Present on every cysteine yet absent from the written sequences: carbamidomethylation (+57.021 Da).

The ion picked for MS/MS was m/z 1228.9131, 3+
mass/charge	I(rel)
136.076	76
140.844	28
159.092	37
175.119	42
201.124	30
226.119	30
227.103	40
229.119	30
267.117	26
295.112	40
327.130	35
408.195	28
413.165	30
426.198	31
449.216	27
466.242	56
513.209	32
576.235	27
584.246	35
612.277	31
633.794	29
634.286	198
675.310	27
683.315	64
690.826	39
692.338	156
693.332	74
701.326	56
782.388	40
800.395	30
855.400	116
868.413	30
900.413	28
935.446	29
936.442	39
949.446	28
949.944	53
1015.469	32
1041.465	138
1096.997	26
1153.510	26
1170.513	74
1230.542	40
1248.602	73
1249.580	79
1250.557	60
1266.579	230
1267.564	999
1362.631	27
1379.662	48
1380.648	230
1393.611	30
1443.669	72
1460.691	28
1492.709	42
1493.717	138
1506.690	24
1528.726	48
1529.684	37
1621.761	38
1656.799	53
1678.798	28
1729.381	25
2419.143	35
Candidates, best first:
- VEGGTWAVYERPNFAGYMYILPQ(deam)GEYPEYQR: 80%
- VEGGTWAVYERPN(deam)FAGYMYILPQGEYPEYQR: 15%
Protein match: Gamma-crystallin S (CRYGS, P22914)
Protein positions: 42-72
Peak identities, assuming the first:
| m/z | ion |
|---|---|
| 175.119 | y1 |
| 466.242 | y3 |
| 692.338 | y5 |
| 855.400 | y6 |
| 1041.465 | y8 |
| 1170.513 | y9 |
| 1267.564 | y10 |
| 634.286 | y10(2+) |
| 1380.648 | y11 |
| 690.826 | y11(2+) |
| 1493.717 | y12 |
| 1656.799 | y13 |
| 1492.709 | y24(2+) |
| 229.119 | b2 |
| 701.326 | b7 |
| 800.395 | b8 |
| 1248.602 | b11 |
| 949.446 | b17(2+) |
| 449.216 | y3-17 |
| 675.310 | y5-17 |
| 1362.631 | y11-18 |
| 426.198 | b5-18 |
| 612.277 | b6-18 |
| 683.315 | b7-18 |
| 782.388 | b8-18 |
| 201.124 | a2 |
| 227.103 | internal PQ(deam) |
| 267.117 | internal YM-28 |
| 295.112 | internal YM |
| 408.195 | internal MYI |
| 413.165 | internal PQ(deam)GE |
| 576.235 | internal PQ(deam)GEY |
| 136.076 | immonium Y |
| 159.092 | immonium W |
| 949.944 | b17(2+)+i |

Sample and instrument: The sample comes from Homo sapiens. Cleaved with trypsin. MS2 spectra: HCD, acquired on Q Exactive.